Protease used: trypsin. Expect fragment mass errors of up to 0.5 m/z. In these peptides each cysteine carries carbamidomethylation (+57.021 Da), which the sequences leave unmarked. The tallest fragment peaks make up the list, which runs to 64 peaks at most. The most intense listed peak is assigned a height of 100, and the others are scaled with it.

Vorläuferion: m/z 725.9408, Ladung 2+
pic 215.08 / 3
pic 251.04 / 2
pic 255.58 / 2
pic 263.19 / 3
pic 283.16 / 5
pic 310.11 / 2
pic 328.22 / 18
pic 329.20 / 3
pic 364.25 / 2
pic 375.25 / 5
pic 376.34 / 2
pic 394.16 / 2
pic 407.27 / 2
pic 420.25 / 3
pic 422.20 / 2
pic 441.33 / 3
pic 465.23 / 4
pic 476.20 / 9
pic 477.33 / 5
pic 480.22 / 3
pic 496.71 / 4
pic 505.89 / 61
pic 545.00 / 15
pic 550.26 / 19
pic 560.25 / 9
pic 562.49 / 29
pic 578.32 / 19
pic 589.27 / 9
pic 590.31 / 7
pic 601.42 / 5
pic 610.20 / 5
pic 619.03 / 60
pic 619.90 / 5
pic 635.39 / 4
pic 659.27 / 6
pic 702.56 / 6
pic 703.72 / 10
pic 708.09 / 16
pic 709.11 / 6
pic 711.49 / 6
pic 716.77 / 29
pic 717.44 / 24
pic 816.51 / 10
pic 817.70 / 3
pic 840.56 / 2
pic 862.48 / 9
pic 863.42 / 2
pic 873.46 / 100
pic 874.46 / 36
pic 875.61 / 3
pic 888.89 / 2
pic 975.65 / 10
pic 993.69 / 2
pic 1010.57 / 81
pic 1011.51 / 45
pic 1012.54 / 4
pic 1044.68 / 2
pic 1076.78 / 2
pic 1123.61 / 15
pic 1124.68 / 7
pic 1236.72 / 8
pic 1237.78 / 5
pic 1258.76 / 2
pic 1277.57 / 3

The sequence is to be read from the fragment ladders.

The precursor, m/z 725.9408 with charge state 2+, has neutral mass 1449.867 Da.

y series, C-terminal residue first, counted from water plus a proton (19.018):
y? 375.25: +356.23 = an unread stretch
y? 476.20: +100.95 = T
y? 589.27: +113.07 = L/I
y? 702.56: +113.29 = L/I
y? 816.51: +113.95 = N
y? 873.46: +56.95 = G
y? 1010.57: +137.11 = H
y? 1123.61: +113.04 = L/I
y? 1236.72: +113.11 = L/I
Final y -> MH+: 214.15 = a gap that may be D + V, or L/I + T (this step gives no order)

b series read N-terminus first; origin at a proton (1.007):
b2 215.08: +214.07 = a gap that may be D + V, or L/I + T (this step gives no order)
b3 328.22: +113.14 = L/I
b4 441.33: +113.11 = L/I
b5 578.32: +136.99 = H
b6 635.39: +57.07 = G
b8 862.48: +227.09 = a gap that may be A + R, or K/Q + V, or L/I + N (this step gives no order)
b9 975.65: +113.17 = L/I

That gives [214.07]LLHGNLLT[356.23]; these steps do not settle the rest. L = Leu or Ile.

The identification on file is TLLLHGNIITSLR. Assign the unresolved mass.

TL accounts for the 214.07 gap (calc. 214.132).
SLR accounts for the 356.23 gap (calc. 356.217).
Calculated mass 1449.867 Da; observed 1449.867 Da.

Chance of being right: 0.99
Explained peaks: y3 at 375.25; y4 at 476.20; y5 at 589.27; y6 at 702.56; y7 at 816.51; y8 at 873.46; y9 at 1010.57; y9++ at 505.89; y10 at 1123.61; y10++ at 562.49; y11 at 1236.72; y11++ at 619.03; b2 at 215.08; b3 at 328.22; b4 at 441.33; b5 at 578.32; b6 at 635.39; b8 at 862.48; b9 at 975.65; b3-H2O at 310.11; b5-H2O at 560.25; b12-H2O at 1258.76; a5 at 550.26; p-H2O++ at 716.77; y7 13C at 817.70; b8 13C at 863.42; y8 13C at 874.46; y9 13C at 1011.51; y10 13C at 1124.68; y11 13C at 1237.78